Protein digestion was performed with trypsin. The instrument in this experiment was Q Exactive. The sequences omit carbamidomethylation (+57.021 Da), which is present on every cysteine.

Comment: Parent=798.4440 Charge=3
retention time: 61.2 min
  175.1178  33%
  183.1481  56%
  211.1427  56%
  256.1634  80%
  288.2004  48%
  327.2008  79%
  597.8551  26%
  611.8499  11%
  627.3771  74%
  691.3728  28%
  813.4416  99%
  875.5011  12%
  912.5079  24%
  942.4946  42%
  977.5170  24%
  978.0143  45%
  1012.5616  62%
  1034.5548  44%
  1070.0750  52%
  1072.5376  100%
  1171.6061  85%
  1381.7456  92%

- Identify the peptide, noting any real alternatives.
  AAIALAHNLHPIVCVGEPLEIR, high

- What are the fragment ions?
  175.1178 y1, 288.2004 y2, 627.3771 y5, 813.4416 y7, 912.5079 y8, 1072.5376 y9, 1171.6061 y10, 1381.7456 y12, 691.3728 y12^2, 977.5170 y17^2, 256.1634 b3, 327.2008 b4, 875.5011 b9, 1012.5616 b10, 611.8499 b12^2, 183.1481 internal PI-CO, 211.1427 internal PI, 978.0143 y17^2 13C

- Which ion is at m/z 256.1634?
  The identity of the m/z 256.1634 peak is b3: the first 3 residues (AAI), charge 1+.

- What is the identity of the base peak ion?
  m/z 1072.5376 is due to y9, that is, the last 9 residues (CVGEPLEIR), charge 1+.

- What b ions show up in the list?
  b3, b4, b9, b10 and b12.